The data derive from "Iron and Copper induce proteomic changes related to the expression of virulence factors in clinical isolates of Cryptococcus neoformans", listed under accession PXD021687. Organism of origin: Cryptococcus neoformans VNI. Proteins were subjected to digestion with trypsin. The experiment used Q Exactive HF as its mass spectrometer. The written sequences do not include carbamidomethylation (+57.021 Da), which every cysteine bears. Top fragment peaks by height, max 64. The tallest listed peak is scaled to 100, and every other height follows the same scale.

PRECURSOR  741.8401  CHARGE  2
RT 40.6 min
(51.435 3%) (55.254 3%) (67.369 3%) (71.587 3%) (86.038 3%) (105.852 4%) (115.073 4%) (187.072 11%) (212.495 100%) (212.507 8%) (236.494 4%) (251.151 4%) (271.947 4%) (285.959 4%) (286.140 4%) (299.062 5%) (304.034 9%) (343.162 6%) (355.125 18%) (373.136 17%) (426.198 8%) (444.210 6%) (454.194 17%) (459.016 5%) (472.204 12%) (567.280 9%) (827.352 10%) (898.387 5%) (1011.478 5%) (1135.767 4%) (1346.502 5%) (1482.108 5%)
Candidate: EGGEVIAGGSYDNSK
Confidence: 90%
Alternatives: n/a
PTMs: none; Molecular formula: C61H95N17O26; Precursor error: +1.5 ppm; Backbone bonds with an ion: 5 of 14; Protein's organism: Cryptococcus neoformans; Measured neutral mass: 1481.666 Da; Stretches of unproven order: E1-G2, G3-E4, G8-K15
Interpreted peaks:
827.352: y8
898.387: y9
1011.478: y10
187.072: b2
373.136: b4
472.204: b5
355.125: b4-H2O
454.194: b5-H2O
567.280: b6-H2O
444.210: a5
286.140: internal GEV
343.162: internal GGEV